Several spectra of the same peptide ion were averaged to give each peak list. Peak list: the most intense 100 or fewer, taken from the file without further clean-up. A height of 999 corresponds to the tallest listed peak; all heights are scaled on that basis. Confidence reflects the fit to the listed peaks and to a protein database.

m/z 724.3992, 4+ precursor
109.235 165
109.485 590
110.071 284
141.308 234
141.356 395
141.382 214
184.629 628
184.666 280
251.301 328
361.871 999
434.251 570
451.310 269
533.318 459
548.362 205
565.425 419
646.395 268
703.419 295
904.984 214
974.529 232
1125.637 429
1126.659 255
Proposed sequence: [+304.2054]-EVIGVDGIPPSQC[+57.0215]IPEITHFILR [90%]
Modified residues: an iTRAQ 8-plex tag on the N-terminus and carbamidomethylation on C13; Cleavages seen: 7 of 22; Residues whose order the peaks leave open: V5-G7, I8-I14, P15-H19, F20-R23
Ions assigned: y4 at 548.362, y9 at 1125.637, b1 +[+304.2054]-E at 434.251, b2 +V at 533.318, b3 +I at 646.395, b4 +G at 703.419, b7 +VDG at 974.529, imm. H at 110.071, y9 M+1 at 1126.659

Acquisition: The specimen is from Arabidopsis thaliana. Fragmentation method: HCD.